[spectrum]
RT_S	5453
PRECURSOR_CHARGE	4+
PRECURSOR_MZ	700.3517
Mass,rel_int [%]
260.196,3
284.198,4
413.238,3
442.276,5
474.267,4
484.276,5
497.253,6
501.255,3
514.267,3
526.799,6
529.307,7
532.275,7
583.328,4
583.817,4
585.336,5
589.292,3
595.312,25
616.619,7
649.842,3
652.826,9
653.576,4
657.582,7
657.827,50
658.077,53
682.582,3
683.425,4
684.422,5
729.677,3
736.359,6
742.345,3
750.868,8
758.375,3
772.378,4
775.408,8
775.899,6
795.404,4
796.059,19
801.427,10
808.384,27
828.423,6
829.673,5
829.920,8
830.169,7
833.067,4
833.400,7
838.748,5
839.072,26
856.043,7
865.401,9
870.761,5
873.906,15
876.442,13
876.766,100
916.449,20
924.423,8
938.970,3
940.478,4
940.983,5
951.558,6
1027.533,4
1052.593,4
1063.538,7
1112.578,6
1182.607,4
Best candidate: AVLEAKPQ[Deamidated]ITMDDGADLVSMLHSDLK (probable, 85%)
Chemical formula: C120H200N30O42S2 | Mass error: -3.6 ppm | Bonds covered: 10 of 25 | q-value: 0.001 | Observed mass: 2797.378 Da | Residues whose order the peaks leave open: A1-V2, P7-I9, D13-D24, L25-K26
Fragment matches:
| m/z | ion |
|---|---|
| 876.766 | y24+++ |
| 658.077 | y24++++ 13C |
| 657.827 | y24++++ |
| 808.384 | y15++ |
| 839.072 | y23+++ |
| 796.059 | y22+++ |
| 873.906 | y16++ |
| 865.401 | y16-NH3++ |
| 924.423 | y17++ |
| 750.868 | y14++ |
| 616.619 | y17+++ |
| 951.558 | b9 |
| 526.799 | b10++ |
| 484.276 | b5 |
| 583.817 | b11-NH3++ |
| 1052.593 | b10 |
| 284.198 | b3 |
| 772.378 | y21+++ |
| 260.196 | y2 |
| 742.345 | y14-NH3++ |
| 729.677 | y20+++ |
| 413.238 | b4 |
| 649.842 | b12++ |

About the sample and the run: The protease used was trypsin. The peptide ions were fragmented by CID; the mass spectrometer was LTQ Orbitrap Velos.